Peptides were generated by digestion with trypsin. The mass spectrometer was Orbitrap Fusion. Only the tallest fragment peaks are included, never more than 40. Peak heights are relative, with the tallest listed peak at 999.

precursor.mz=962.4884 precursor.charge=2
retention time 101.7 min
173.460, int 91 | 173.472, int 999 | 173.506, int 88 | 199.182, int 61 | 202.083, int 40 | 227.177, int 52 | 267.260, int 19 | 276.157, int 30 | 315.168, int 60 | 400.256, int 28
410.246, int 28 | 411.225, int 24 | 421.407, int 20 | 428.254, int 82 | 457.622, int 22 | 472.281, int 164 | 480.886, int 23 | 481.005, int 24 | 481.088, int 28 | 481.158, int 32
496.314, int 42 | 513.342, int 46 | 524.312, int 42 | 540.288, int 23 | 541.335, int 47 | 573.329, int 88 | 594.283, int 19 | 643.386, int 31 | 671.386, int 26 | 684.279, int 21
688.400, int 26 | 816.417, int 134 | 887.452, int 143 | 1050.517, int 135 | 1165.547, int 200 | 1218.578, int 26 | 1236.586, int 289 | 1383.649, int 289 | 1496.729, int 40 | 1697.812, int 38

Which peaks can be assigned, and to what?
276.157 y2, 472.281 y4, 573.329 y5, 816.417 y8, 887.452 y9, 1050.517 y10, 1165.547 y11, 1236.586 y12, 1383.649 y13, 1496.729 y14, 1697.812 y16, 227.177 b2, 428.254 b4, 541.335 b5, 688.400 b6, 1218.578 y12-18, 410.246 b4-18, 411.225 b4-17, 524.312 b5-17, 671.386 b6-17, 199.182 a2, 400.256 a4, 513.342 a5, 202.083 int. SN, 315.168 int. LSN

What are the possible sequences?
LLSNLFAN[+0.9840]YAGADTPVEK - firm